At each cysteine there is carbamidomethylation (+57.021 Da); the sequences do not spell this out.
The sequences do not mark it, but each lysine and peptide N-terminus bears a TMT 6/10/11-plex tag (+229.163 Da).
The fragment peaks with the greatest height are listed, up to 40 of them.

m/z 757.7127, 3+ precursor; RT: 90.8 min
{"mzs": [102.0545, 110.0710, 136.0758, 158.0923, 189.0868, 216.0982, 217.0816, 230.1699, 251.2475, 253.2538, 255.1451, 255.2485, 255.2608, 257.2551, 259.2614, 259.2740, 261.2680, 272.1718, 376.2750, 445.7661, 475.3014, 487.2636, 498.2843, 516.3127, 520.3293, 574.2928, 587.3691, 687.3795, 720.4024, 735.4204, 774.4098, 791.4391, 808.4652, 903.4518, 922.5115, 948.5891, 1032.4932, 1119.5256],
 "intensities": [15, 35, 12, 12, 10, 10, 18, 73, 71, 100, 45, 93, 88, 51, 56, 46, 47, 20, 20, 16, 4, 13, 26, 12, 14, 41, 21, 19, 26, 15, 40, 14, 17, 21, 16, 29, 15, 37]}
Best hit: RFFGANTESEESLSSQPR - 99%
Mods: only the fixed ones | Chemical formula: C94[13C]4H152N27[15N]O34 | Error: +1.4 ppm | Explained intensity: 36% | Bonds covered: 10 of 17 | Organism: Mytilus galloprovincialis | Order not fixed by the main ion series: R1-A5, T7-E8, S15-Q16, P17-R18
Ions assigned: [(272.1718, "y2"), (487.2636, "y4"), (574.2928, "y5"), (687.3795, "y6"), (774.4098, "y7"), (903.4518, "y8"), (1032.4932, "y9"), (1119.5256, "y10"), (808.4652, "b5"), (922.5115, "b6"), (158.0923, "y1-NH3"), (255.1451, "y2-NH3"), (516.3127, "b2-NH3"), (720.4024, "b4-NH3"), (791.4391, "b5-NH3"), (102.0545, "E immonium"), (230.1699, "whole tag")]

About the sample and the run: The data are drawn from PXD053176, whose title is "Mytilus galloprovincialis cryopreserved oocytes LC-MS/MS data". Source species: Mytilus galloprovincialis. Sample details: material: oocytes; multiplexed conditions: seawater control, DMSO 1.5 M, ethylene glycol 1.5 M, each cryoprotectant with flash freezing or monitored slow freezing; fraction: 5. Proteins were subjected to digestion with trypsin. The measurements were made on LTQ Orbitrap Elite.